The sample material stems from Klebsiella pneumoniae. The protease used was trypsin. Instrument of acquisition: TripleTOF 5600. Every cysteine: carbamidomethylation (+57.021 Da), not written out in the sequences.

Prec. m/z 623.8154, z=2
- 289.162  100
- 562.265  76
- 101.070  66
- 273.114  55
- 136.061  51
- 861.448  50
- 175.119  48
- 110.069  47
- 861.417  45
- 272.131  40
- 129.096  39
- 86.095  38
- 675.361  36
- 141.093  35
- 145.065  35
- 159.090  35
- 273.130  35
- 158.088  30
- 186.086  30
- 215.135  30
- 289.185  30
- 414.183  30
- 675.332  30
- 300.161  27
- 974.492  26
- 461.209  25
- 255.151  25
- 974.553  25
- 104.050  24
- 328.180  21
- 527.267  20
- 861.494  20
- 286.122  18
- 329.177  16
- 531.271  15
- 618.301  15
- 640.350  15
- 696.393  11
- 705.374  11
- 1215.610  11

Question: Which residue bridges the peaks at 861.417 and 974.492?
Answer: Taking the difference yields 113.075, in agreement with leucine or isoleucine (L/I), residue mass 113.084.

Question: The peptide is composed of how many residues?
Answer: A total of 11 residues.

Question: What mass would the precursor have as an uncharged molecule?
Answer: From (m/z − 1.00728) × 2 we get 1245.616 Da.

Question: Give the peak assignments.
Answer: 175.119 [y1], 289.162 [y2], 461.209 [y4], 562.265 [y5], 675.332 [y6], 861.417 [y7], 974.492 [y8], 273.114 [b3], 272.131 [y2-17], 86.095 [imm. L/I], 101.070 [imm. Q], 159.090 [imm. W]

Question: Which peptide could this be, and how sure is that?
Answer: {"SGQIWLTGDNR": "very high, 99%"}

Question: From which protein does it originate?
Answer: Tellurium resistance protein (terX, H6U1V6), residues 93 to 103; the same sequence is also encoded elsewhere (other genes: 2).

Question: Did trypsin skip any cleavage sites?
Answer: None present.